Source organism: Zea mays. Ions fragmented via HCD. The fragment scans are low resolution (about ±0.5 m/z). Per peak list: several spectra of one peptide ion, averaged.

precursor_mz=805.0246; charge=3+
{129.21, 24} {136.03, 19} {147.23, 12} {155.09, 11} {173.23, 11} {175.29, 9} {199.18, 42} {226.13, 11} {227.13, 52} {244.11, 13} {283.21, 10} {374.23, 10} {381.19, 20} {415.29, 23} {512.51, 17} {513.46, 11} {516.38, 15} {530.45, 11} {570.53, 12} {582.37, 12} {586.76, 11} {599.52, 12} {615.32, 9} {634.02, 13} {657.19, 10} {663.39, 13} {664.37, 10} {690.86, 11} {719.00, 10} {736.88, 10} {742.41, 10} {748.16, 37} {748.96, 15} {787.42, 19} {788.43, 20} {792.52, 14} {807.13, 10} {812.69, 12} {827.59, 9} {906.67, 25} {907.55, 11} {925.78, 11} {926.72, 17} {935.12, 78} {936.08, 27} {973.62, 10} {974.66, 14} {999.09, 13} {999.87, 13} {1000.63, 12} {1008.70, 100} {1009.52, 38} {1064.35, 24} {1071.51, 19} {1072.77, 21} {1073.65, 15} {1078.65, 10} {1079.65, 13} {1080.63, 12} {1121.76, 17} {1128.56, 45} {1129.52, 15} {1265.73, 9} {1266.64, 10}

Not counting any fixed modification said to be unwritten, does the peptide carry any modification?
No, none.

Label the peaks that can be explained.
147.23 y1, 244.11 y2, 415.29 y5, 516.38 y6, 663.39 y7, 1071.51 y11, 1128.56 y12, 1265.73 y13, 719.00 y15 2+, 792.52 y16 2+, 906.67 y19 2+, 935.12 y20 2+, 1008.70 y21 2+, 1121.76 y23 2+, 748.16 y23 3+, 129.21 y1-H2O, 226.13 y2-H2O, 227.13 y2-NH3, 283.21 y3-H2O, 155.09 b2-NH3, 381.19 b4-NH3, 136.03 Y immonium, 1129.52 y12 13C

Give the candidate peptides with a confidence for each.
{"GNPEFGGGNFGNHGGSTYFTGGGPK": 0.99}

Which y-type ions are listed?
y1, y2, y5, y6, y7, y11, y12, y13, y15, y16, y19, y20, y21 and y23.

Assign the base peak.
What appears at m/z 1008.70 is y21 2+, namely the last 21 residues (FGGGNFGNHGGSTYFTGGGPK), charge 2+.

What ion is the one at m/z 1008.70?
For m/z 1008.70, the assignment is y21 2+: the last 21 residues (FGGGNFGNHGGSTYFTGGGPK), charge 2+.